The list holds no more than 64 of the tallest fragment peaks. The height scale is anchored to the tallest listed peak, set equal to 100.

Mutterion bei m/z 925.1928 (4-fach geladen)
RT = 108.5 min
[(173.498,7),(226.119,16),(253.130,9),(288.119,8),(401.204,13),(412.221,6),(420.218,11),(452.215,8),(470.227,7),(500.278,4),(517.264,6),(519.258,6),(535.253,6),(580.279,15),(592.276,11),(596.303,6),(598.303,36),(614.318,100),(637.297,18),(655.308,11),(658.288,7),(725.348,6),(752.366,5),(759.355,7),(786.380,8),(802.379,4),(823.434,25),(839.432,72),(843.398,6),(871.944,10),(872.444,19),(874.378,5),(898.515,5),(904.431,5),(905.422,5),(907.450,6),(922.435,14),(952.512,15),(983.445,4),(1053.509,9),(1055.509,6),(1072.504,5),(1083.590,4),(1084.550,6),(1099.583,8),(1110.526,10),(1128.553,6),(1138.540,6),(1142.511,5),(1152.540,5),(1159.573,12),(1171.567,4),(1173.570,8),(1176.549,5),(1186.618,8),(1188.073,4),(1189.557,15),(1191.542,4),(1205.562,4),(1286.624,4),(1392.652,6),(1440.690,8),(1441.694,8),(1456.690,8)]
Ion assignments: y4 517.264; y5 +P 614.318; y7 +PQ 839.432; y7++ 420.218; y8 +L 952.512; y9 +F 1099.583; y10 +S 1186.618; b8 655.308; b9 +P 752.366; b11 +P(+15.99)G 922.435; b14 +PP(+15.99)G 1189.557; b15 +P 1286.624; b17 +P(+15.99)G 1456.690; y5-H2O 596.303; y6-NH3 725.348; b7-H2O 580.279; b8-H2O 637.297; b11-H2O 904.431; int(PQ) 226.119; int(PP(+15.99)GPPG) 519.258; int(PP(+15.99)GPP(+15.99)G) 535.253
Possible sequences:
  TGDAGPVGPP(+15.99)GPP(+15.99)GPP(+15.99)GPPGPPSGGFDFSFLPQPP(+15.99)QEK - 0.25
  TGDAGPVGPP(+15.99)GPPGPP(+15.99)GPP(+15.99)GPPSGGFDFSFLPQPP(+15.99)QEK - 0.05
  something unlisted - 0.70
The fragments leave the site open.
Observed mass: 3696.742 Da

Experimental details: Sample origin: Sus scrofa. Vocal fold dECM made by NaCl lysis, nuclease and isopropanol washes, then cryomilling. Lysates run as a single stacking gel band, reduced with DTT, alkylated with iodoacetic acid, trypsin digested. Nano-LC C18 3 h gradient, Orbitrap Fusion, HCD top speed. Recorded for this sample: material: vocal fold; treatment: decellularized. Digestion: trypsin. Instrument for these spectra: Orbitrap Fusion.